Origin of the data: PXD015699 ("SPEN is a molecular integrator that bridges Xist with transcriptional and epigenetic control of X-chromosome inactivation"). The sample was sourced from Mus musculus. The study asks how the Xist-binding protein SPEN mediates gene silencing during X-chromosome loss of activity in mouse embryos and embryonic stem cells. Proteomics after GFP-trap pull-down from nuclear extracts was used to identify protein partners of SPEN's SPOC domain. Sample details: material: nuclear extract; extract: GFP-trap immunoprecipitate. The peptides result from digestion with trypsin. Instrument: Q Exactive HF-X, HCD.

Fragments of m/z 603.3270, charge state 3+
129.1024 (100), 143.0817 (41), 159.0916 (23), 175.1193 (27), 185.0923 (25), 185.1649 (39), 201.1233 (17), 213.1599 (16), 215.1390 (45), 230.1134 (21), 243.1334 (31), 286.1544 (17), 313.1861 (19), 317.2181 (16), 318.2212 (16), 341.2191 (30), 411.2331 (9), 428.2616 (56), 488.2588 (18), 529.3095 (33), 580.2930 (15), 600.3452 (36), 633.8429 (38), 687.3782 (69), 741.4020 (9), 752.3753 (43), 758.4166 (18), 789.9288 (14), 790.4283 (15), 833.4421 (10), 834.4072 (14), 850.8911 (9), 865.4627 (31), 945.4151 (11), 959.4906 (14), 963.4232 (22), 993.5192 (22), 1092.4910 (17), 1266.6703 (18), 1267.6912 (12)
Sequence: AASPSKPPISNASATPVGR
Reliability: very high, 99%
Formula: C77H130N24O26 | Monoisotopic mass: 1806.9588 Da | Error: +0.2 ppm | Bond coverage: 11 of 18 | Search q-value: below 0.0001 | Protein: Anillin (Anln, Q8K298) | Location: 178-196 | Protein's organism: Mus musculus | Neutral mass: 1806.959 Da
Peak labels:
143.0817 → b2
175.1193 → y1
230.1134 → b3
313.1861 → internal-PSK
411.2331 → y4-NH3
428.2616 → y4
529.3095 → y5
600.3452 → y6
633.8429 → y13^2
687.3782 → y7
741.4020 → y15^2
758.4166 → y8
789.9288 → y16^2
790.4283 → y16^2+i
833.4421 → y17^2
959.4906 → y10
1266.6703 → y13
Another precursor seems to contribute: VIQIATSSSTAK (2+, m/z 603.34): b2 213.1599, b3 341.2191, y6 580.2930, y8 752.3753, y9 865.4627, y10 993.5192